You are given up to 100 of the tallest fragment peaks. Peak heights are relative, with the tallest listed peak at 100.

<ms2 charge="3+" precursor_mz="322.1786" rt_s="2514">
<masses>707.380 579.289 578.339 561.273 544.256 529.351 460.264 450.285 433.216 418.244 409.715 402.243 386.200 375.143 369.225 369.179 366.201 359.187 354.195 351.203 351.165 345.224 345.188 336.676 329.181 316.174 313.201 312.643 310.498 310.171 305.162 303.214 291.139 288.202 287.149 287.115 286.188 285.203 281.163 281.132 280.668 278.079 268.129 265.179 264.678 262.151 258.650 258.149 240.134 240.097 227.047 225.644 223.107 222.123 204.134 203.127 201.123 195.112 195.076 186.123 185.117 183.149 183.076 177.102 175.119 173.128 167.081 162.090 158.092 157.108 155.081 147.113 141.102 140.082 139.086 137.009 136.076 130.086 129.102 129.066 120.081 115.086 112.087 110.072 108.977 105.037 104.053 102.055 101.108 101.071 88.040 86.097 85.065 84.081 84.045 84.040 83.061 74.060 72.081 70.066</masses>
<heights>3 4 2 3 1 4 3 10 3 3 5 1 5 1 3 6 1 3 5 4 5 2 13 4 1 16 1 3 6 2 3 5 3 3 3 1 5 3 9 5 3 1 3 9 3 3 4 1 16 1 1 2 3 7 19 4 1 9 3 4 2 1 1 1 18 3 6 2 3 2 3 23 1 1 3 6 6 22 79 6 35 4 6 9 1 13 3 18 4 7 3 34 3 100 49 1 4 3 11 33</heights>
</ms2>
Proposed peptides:
* EKEQFRK: 99%
PTMs: none | Molecular formula: C42H69N13O13 | Monoisotopic mass: 963.5138 Da | Error: +0.2 ppm | Explained intensity: 58% | Backbone bonds with an ion: 6 of 6 | Precursor neutral mass: 963.514 Da
Interpreted peaks: y1 (147.113), y1²⁺ (74.060), y2 (303.214), y3 (450.285), y3²⁺ (225.644), y4 (578.339), y5 (707.380), y5²⁺ (354.195), y6²⁺ (418.244), b2 (258.149), b6²⁺ (409.715), y1-H2O (129.102), y1-NH3 (130.086), y2-H2O (285.203), y2-NH3 (286.188), y4-NH3²⁺ (281.163), y5-H2O²⁺ (345.188), b2-H2O (240.134), b3-H2O (369.179), a1 (102.055), a3 (359.187), precursor-H2O³⁺ (316.174), KEQ internal (386.200), immonium E-H2O (84.045), immonium K-NH3 (84.081), immonium Q (101.071), immonium K (101.108), immonium R-NH3 (112.087), immonium F (120.081)

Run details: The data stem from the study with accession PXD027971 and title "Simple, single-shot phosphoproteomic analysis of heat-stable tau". Species in the dataset: Macaca mulatta and Rattus norvegicus. Conditions of this sample: material: dorsolateral prefrontal cortex; time: 28.6 years of age; age group: aged; extract: heat-stable fraction, total lysate (unenriched). Peptides were generated by digestion with trypsin. Note that the instrument was Q Exactive.